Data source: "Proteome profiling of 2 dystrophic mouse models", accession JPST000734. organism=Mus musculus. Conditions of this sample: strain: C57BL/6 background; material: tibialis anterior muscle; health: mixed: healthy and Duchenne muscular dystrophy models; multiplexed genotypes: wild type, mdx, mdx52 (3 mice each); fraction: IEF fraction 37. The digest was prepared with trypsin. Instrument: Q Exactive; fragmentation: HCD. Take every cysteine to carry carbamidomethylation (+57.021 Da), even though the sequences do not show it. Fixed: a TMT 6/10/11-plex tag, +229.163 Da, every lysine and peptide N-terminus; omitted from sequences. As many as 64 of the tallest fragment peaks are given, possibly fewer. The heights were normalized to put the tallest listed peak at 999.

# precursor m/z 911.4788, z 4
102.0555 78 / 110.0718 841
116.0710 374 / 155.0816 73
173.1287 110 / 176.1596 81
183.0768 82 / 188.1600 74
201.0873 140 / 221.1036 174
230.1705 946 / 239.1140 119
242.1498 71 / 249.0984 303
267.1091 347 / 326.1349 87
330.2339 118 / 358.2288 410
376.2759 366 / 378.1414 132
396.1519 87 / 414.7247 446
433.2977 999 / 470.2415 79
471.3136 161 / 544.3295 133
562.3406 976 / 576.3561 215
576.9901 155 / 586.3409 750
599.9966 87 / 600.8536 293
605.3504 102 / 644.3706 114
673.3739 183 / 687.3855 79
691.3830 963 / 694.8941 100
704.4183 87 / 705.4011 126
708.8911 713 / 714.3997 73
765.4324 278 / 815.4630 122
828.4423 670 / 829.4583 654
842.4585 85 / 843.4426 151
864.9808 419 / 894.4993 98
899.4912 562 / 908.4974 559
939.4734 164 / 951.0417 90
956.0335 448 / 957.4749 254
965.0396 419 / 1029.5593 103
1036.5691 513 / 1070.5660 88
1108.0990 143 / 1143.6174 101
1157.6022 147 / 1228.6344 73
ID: QIDQEKSELQASLE[+14.0157]E[+14.0157]AEASLEHEEGK
Match confidence: likely, 80%
Peak annotations: 433.2977 [y2]; 562.3406 [y3]; 691.3830 [y4]; 230.1705 [intact tag]; 110.0718 [imm. H]; 586.3409 [b3]; 708.8911 [b8 2+]; 828.4423 [y5]; 829.4583 [b10 2+]; 899.4912 [b12-H2O 2+]; 908.4974 [b12 2+]; 1036.5691 [b14 2+]; 956.0335 [b13-H2O 2+]; 414.7247 [y5 2+]; 864.9808 [b11 2+]; 965.0396 [b13 2+]; 358.2288 [b1]; 376.2759 [y1]; 267.1091 [int EH]; 249.0984 [int EH-H2O]; 600.8536 [b6 2+]; 765.4324 [b9 2+]; 673.3739 [y4-H2O]; 939.4734 [y6-H2O]; 471.3136 [b2]; 843.4426 [b5]; 1157.6022 [y8]; 1108.0990 [b15 2+]; 201.0873 [int AE]; 544.3295 [y3-H2O]; 378.1414 [int EHE-H2O]; 239.1140 [int EH-CO]; 330.2339 [a1]; 644.3706 [b7 2+]; 1143.6174 [b16 2+]; 1070.5660 [y7]; 396.1519 [int EHE]; 183.0768 [int AE-H2O]; 470.2415 [y6-H2O 2+]; 102.0555 [imm. E]; 1228.6344 [y9]; 714.3997 [b4]; 242.1498 [int LQ]